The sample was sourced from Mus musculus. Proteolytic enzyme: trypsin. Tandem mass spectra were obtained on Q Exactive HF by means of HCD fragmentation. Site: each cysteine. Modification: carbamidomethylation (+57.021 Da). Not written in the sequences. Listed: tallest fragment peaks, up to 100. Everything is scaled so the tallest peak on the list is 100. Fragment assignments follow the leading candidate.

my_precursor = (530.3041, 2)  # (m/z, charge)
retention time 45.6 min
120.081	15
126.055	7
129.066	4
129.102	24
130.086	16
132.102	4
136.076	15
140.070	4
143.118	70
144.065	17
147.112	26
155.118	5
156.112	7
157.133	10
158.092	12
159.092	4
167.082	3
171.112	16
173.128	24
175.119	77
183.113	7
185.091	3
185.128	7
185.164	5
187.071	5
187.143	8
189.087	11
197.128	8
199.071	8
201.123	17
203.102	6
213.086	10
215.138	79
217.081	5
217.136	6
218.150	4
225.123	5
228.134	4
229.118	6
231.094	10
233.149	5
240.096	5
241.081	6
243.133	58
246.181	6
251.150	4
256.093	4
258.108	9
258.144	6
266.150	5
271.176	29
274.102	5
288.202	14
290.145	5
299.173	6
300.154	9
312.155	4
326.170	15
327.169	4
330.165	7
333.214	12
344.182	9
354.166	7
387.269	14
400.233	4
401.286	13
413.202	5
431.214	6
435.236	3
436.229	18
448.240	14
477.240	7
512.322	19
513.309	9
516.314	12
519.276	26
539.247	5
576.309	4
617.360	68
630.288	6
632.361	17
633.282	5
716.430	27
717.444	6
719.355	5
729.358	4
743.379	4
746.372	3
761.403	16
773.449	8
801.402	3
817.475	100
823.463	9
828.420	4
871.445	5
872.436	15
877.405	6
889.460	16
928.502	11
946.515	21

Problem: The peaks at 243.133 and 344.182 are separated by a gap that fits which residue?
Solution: Observed difference: 101.049. Matching residue: threonine (T). Residue mass: 101.048.

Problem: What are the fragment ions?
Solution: [(175.119, "y1"), (288.202, "y2"), (387.269, "y3"), (516.314, "y4"), (617.360, "y5"), (716.430, "y6"), (817.475, "y7"), (946.515, "y8"), (243.133, "b2"), (344.182, "b3"), (158.092, "y1-NH3"), (271.176, "y2-NH3"), (400.233, "y7-H2O^2"), (928.502, "y8-H2O"), (225.123, "b2-H2O"), (326.170, "b3-H2O"), (215.138, "a2"), (173.128, "int TV-CO"), (183.113, "int TV-H2O"), (201.123, "int TV"), (229.118, "int EV"), (312.155, "int ETV-H2O"), (330.165, "int ETV"), (431.214, "int ETVT")]

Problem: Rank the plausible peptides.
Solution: LETVTEVIR (almost certain)

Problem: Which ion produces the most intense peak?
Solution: The peak at m/z 817.475 is y7: the last 7 residues (TVTEVIR), charge 1+.